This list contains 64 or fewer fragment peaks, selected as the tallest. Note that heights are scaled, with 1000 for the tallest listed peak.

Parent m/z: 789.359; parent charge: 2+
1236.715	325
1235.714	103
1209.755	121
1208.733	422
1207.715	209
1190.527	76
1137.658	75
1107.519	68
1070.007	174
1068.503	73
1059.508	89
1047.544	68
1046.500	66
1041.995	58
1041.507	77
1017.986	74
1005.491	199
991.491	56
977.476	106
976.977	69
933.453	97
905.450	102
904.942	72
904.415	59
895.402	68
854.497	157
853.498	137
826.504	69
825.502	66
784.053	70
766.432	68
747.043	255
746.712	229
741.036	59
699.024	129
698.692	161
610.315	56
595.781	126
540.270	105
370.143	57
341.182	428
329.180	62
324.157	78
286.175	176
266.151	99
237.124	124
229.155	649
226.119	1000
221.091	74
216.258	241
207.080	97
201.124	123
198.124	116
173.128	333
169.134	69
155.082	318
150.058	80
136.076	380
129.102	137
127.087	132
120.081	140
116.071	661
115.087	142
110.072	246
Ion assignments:
150.058  y1 +M
207.080  y2 +G
370.143  y3 +Y
155.082  b2 +PG
1107.519  b11
595.781  b12-H2O^2+
127.087  a2
110.072  imm H
120.081  imm F
136.076  imm Y
Best hit: PGFSPAHDQGLTYGM [0.55]; alternatively none of these [0.45]
Observed mass: 1576.703 Da

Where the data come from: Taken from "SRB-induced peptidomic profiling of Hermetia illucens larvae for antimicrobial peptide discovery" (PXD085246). Material from Hermetia illucens was analysed. The sample: material: whole larvae; time: fifth-instar larvae, 24 h after challenge; treatment: untreated control; extract: 8 M urea lysate, ultrafiltration filtrate (peptides). These are peptides measured without any protease digest. Tandem mass spectra were obtained on Q Exactive HF-X by means of HCD fragmentation.